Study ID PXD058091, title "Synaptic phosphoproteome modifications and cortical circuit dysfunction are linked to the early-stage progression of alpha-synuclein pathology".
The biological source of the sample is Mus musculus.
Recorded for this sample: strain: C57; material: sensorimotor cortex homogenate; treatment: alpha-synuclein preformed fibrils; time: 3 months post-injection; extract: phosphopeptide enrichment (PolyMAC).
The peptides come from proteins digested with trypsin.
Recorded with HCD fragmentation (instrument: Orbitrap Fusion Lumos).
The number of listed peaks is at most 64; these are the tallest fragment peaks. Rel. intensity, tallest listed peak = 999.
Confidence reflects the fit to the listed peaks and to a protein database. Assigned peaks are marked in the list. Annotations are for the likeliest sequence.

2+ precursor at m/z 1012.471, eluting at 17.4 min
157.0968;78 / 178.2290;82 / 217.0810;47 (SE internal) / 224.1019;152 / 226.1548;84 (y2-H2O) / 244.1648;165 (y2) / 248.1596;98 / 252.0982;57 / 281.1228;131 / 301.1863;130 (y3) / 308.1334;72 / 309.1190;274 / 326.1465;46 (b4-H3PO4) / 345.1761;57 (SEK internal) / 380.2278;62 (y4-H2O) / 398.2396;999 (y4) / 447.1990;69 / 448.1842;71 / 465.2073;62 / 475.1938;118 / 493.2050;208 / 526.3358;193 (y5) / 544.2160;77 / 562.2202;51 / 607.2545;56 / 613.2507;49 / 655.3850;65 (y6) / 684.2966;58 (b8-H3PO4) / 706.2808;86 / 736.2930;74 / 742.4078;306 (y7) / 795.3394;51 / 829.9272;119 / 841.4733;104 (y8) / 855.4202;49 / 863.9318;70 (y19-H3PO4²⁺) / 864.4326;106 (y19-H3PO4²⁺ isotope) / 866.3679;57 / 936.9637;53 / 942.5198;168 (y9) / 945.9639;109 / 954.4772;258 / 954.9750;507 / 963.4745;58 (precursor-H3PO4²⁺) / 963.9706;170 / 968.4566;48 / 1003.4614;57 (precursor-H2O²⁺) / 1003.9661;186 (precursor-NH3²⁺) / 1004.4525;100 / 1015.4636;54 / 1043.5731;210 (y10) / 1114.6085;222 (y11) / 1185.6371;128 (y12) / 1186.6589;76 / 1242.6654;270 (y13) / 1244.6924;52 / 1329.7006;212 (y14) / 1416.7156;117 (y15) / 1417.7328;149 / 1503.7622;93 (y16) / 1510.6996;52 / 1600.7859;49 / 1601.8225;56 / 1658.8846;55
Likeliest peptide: QAS(ph)GPSSSGAATTVSEKPGPK
Probability correct: 95%
Mods: phosphorylation on S3 | Molecular formula: C80H135N24O35P | Monoisotopic mass: 2022.9259 Da | Matched intensity: 52% | Bond coverage: 15 of 20